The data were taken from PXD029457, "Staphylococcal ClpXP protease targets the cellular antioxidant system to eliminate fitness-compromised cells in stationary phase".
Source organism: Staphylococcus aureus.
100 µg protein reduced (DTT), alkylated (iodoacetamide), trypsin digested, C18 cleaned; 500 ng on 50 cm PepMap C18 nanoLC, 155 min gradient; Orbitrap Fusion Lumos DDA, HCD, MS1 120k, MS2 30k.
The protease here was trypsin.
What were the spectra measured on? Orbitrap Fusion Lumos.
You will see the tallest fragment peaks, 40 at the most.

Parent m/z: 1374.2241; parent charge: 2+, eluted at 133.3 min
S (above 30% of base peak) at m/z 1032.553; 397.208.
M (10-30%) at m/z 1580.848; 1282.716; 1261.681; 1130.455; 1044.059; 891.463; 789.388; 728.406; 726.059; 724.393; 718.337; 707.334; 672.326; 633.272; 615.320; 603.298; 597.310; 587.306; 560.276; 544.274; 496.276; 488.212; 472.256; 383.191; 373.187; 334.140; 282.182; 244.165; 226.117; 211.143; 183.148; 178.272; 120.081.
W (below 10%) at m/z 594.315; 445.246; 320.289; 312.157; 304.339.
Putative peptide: YPLADFALTPDVAIIDPQFVMSVPK 0.90
Calculated monoisotopic mass: 2746.4292 Da; Intensity explained: 59%; Bonds covered: 6 of 24; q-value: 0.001; Neutral mass: 2746.434 Da; Order not fixed by the main ion series: Y1-A4, A7-L8, T9-D16, P17-V23, P24-K25
Assigned peaks: 244.17 is y2 +PK, 1032.55 is y9, 445.25 is b4, 560.28 is b5 +D, 707.33 is b6 +F, 891.46 is b8 +AL, 544.27 is y5-17, 282.18 is internal-PLA, 312.16 is internal-PDV, 334.14 is internal-ADF, 373.19 is internal-PQF, 383.19 is internal-PDVA, 397.21 is internal-PLAD, 472.26 is internal-PQFV, 488.21 is internal-DPQF, 496.28 is internal-PDVAI, 603.30 is internal-PQFVM, 120.08 is imm F